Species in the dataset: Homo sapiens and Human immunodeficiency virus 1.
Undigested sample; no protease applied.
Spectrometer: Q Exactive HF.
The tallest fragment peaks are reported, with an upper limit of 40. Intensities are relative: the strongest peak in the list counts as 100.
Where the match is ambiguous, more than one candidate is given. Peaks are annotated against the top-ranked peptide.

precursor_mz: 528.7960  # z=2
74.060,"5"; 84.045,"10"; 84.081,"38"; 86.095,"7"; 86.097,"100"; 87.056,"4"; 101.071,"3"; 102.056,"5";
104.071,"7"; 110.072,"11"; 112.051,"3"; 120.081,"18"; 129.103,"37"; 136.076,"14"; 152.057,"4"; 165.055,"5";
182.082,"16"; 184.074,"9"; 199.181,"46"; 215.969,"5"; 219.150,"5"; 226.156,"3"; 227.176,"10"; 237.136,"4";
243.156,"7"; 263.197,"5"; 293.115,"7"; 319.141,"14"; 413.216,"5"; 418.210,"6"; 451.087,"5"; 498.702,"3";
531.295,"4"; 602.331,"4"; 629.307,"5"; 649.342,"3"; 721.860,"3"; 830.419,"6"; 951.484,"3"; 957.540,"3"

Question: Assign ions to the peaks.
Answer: 182.08 y1 +Y; 319.14 y2 +H; 418.21 y3 +V; 531.30 y4 +I; 602.33 y5 +A; 830.42 y7 +NN; 227.18 b2 +II; 199.18 a2; 237.14 internal-VH; 413.22 internal-INNA; 86.10 immonium L/I; 87.06 immonium N; 110.07 immonium H; 136.08 immonium Y

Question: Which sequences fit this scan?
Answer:
- IINNAIVHY: very strong

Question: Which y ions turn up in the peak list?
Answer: y1, y2, y3, y4, y5 and y7.

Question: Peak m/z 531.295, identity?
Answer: The peak at m/z 531.295 is assigned to y4, which represents the last 4 residues (IVHY), charge 1+.

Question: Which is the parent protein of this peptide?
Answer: Tetraspanin-33 (TSPAN33, Q86UF1, Homo sapiens), residues 129 to 137.

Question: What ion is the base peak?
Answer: Peak m/z 86.097 -> immonium L/I: the immonium ion of leucine or isoleucine.